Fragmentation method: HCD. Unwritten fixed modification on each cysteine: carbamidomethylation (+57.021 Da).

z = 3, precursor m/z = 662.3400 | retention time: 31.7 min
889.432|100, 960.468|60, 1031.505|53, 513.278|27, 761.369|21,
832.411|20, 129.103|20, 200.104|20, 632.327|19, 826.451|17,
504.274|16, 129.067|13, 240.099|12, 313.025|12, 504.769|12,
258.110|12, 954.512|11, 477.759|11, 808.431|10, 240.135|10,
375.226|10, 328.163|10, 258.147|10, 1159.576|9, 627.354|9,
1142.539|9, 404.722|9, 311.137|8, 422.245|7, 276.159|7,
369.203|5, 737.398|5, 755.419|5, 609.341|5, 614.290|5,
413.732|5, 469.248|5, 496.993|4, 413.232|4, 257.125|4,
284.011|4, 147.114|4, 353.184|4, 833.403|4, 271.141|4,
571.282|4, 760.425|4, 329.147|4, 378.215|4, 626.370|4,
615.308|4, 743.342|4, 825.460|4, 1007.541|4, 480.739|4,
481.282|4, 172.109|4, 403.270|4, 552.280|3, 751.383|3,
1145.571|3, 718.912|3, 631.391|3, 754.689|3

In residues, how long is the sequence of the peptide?
Peptide length = 18 residues.

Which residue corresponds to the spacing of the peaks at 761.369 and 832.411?
The spacing of 71.042 matches alanine (A), whose residue mass is 71.037.

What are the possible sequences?
EKQLQQAQAAGAEQEVEK
Assignment confidence: 99%

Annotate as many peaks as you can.
147.114 -> y1 +K, 276.159 -> y2 +E, 375.226 -> y3 +V, 504.274 -> y4 +E, 632.327 -> y5 +Q, 761.369 -> y6 +E, 832.411 -> y7 +A, 889.432 -> y8 +G, 960.468 -> y9 +A, 480.739 -> y9^2, 1031.505 -> y10 +A, 1159.576 -> y11 +Q, 258.147 -> b2 +EK, 627.354 -> b5 +QLQ, 755.419 -> b6 +Q, 378.215 -> b6^2, 826.451 -> b7 +A, 413.732 -> b7^2, 954.512 -> b8 +Q, 477.759 -> b8^2, 513.278 -> b9^2 +A, 129.103 -> y1-H2O, 615.308 -> y5-NH3, 1142.539 -> y11-NH3, 571.282 -> y11-H2O^2, 240.135 -> b2-H2O, 481.282 -> b4-H2O, 609.341 -> b5-H2O, 737.398 -> b6-H2O, 369.203 -> b6-H2O^2, 808.431 -> b7-H2O, 404.722 -> b7-H2O^2, 469.248 -> b8-NH3^2, 1007.541 -> b9-H2O, 504.769 -> b9-NH3^2, 129.067 -> internal AG, 172.109 -> internal QA-CO, 200.104 -> internal QA, 240.099 -> internal EQ-H2O, 257.125 -> internal QQ, 258.110 -> internal EQ, 271.141 -> internal AQA, 311.137 -> internal AEQ-H2O, 328.163 -> internal QQA, 329.147 -> internal AEQ